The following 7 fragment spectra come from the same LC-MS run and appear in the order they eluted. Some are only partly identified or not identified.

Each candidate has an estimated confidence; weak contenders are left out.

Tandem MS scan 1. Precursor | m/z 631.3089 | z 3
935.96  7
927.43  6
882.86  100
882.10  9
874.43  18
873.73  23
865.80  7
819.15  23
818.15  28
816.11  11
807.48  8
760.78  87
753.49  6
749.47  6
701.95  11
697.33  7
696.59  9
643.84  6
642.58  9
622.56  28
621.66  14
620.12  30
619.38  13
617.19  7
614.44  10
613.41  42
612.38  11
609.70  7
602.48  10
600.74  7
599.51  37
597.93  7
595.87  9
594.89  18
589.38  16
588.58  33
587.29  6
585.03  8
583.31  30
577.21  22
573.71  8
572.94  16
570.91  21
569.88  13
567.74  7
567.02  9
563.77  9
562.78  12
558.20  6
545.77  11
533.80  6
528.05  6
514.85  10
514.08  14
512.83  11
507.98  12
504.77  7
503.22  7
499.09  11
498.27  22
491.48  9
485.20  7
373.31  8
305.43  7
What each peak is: none made
Sequence: no peptide assigned

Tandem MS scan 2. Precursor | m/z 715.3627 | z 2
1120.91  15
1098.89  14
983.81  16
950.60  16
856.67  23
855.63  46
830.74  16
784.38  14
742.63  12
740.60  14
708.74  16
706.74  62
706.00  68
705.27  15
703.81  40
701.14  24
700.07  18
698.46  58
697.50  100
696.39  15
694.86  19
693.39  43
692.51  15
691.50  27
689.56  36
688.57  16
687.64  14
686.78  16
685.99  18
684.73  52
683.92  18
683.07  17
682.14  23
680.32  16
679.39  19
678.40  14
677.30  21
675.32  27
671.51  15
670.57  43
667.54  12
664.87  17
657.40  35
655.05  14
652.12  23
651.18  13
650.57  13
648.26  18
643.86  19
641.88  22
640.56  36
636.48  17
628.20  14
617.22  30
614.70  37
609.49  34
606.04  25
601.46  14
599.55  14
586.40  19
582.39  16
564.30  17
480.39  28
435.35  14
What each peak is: 480.39: y4 | 609.49: y5 +E | 855.63: y7 +FV | 983.81: y8 +K | 1098.89: y9 +D | 614.70: y10++ +E | 950.60: b8 | 706.74: precursor-H2O++ | 856.67: y7 isotope
Sequence: TTEDKFVEGLYK
Confidence in the match: 99%
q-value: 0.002; Protein's organism: Bos taurus

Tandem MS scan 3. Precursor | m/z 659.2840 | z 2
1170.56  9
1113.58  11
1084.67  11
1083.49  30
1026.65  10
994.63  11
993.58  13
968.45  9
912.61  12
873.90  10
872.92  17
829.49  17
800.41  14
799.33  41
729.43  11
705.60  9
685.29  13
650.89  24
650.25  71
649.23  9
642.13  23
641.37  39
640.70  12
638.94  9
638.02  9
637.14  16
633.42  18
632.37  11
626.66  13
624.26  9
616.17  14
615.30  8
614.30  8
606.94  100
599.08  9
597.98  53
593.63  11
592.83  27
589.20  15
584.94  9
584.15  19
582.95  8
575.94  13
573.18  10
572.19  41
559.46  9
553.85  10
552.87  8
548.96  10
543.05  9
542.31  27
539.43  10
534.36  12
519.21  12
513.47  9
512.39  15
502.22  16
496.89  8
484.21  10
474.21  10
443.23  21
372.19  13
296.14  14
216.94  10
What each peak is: 372.19: y3 +D(na)ES | 443.23: y4 +A | 572.19: y5 +E | 685.29: y6 +L | 799.33: y7 +N | 1113.58: y10 +SNI | 1170.56: y11 +G | 519.21: b5 | 633.42: b6 +N | 1083.49: b10 | 502.22: b5-NH3 | 615.30: b6-H2O | 729.43: b7-NH3 | 650.25: precursor-H2O++ | 573.18: y5 isotope | 800.41: y7 isotope | 1084.67: b10 isotope
Sequence: FGSNINLEADES with a sodium ion in place of a proton (+21.982 Da); the site is not settled
Confidence in the match: 90%
Protein's organism: Homo sapiens

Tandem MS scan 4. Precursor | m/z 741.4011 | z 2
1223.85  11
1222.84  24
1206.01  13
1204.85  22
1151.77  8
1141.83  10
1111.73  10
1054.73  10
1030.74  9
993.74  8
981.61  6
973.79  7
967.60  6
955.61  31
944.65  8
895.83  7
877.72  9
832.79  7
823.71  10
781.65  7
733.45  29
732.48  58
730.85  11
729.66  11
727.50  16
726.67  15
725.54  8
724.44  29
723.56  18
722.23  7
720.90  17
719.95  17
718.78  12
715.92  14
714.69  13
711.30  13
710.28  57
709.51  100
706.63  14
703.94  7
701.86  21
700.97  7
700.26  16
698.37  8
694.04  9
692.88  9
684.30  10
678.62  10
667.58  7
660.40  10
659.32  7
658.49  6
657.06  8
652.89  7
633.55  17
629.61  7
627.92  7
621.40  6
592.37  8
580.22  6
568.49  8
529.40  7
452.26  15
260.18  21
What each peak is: 260.18: y3 +PGS | 659.32: y8 | 1111.73: y14 | 724.44: b9 | 993.74: b12 +VAV | 1151.77: b14 +SA | 1222.84: b15 +A | 1204.85: b15-H2O | 568.49: a7 | 732.48: precursor-H2O++ | 725.54: b9 isotope | 1206.01: b15-H2O isotope | 1223.85: b15 isotope
Sequence: LASVPAGGAVAVSAAPGS
Confidence in the match: 70%
Could also be: something unlisted (confidence 30%)

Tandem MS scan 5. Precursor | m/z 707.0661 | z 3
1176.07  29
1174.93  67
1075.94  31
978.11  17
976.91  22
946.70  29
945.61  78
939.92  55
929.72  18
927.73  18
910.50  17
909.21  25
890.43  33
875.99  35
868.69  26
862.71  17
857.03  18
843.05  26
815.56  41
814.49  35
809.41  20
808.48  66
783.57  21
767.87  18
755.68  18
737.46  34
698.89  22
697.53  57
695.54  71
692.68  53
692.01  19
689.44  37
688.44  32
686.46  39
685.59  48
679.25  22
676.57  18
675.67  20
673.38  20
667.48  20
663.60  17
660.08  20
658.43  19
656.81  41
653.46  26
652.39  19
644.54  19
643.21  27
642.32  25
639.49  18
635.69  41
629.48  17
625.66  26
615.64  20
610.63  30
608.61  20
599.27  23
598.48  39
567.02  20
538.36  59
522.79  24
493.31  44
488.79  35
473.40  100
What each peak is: 493.31: y5 | 737.46: y7 +ED | 808.48: y8 +A | 945.61: y9 +H | 473.40: y9++ | 522.79: y10++ +V | 755.68: y15++ | 890.43: y17++ +LR | 939.92: y18++ +V | 610.63: b5 | 976.91: b9 | 1075.94: b10 +V | 538.36: b10++ | 1174.93: b11 +V | 656.81: b12++ +H | 692.01: b13++ +A | 809.41: y8 isotope | 946.70: y9 isotope | 978.11: b9 isotope | 1176.07: b11 isotope
Sequence: LQVLRPGLVVVHAEDGTTSK
Confidence in the match: 99%
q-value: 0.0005; Protein's organism: Homo sapiens

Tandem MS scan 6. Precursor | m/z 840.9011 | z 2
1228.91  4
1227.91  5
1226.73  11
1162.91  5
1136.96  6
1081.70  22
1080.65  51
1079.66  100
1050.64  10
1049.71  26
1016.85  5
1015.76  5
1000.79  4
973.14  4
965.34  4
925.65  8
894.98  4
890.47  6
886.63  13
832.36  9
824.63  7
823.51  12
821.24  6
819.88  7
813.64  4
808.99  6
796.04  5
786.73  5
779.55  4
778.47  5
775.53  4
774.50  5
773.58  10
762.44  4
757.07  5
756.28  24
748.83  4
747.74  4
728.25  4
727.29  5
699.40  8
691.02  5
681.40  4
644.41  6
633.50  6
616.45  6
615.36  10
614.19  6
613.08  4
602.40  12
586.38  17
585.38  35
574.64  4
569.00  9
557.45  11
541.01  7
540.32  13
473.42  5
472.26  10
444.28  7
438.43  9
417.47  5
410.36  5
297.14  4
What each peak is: 925.65: y7 | 1079.66: y9 +PG | 540.32: y9++ | 1226.73: y10 +F | 602.40: b6 | 699.40: b7 +P | 1000.79: b10 +GPF | 438.43: b5-NH3 | 585.38: b6-NH3 | 756.28: y13++ or b8 | 586.38: b6-NH3 isotope | 1080.65: y9 isotope | 1227.91: y10 isotope
Sequence: GLLGNFPGPFEEEM(ox)K
Confidence in the match: 45%
Could also be: something unlisted (confidence 55%)

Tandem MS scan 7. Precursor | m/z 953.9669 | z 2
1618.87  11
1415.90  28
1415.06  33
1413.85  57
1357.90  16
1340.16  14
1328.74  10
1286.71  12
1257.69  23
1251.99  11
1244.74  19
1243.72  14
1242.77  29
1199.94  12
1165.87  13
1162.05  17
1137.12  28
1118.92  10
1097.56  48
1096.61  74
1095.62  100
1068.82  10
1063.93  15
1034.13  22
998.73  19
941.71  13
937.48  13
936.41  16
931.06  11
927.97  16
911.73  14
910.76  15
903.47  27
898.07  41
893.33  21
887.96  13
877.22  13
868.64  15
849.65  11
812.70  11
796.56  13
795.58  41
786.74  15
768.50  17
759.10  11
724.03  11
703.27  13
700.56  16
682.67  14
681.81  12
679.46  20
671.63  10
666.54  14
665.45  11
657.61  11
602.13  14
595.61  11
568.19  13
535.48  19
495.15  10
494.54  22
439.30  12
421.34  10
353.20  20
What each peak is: 439.30: y3 +EM(diox)K | 941.71: y7 | 998.73: y8 +G | 1095.62: y9 +P | 1242.77: y10 +F | 1413.85: y12 +GN | 494.54: b5 | 665.45: b7 +GN | 812.70: b8 +F | 1063.93: b11 +PGP | 421.34: y3-H2O | 795.58: b8-NH3 | 796.56: b8-NH3 isotope | 1096.61: y9 isotope | 1243.72: y10 isotope
Sequence: LPGLLGNFPGPFEEEM(diox)K
Confidence in the match: 85%
Could also be: something unlisted (confidence 15%)
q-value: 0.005; Protein's organism: Homo sapiens

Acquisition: The specimen is from Homo sapiens. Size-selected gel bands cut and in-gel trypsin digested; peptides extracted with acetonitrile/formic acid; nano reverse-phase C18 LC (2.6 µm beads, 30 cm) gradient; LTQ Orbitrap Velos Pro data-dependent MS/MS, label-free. Proteins were subjected to digestion with trypsin. The fragmentation method was CID, and the measurements were made on LTQ Orbitrap Velos. Fragments were measured at unit resolution, so match them within 0.5 m/z.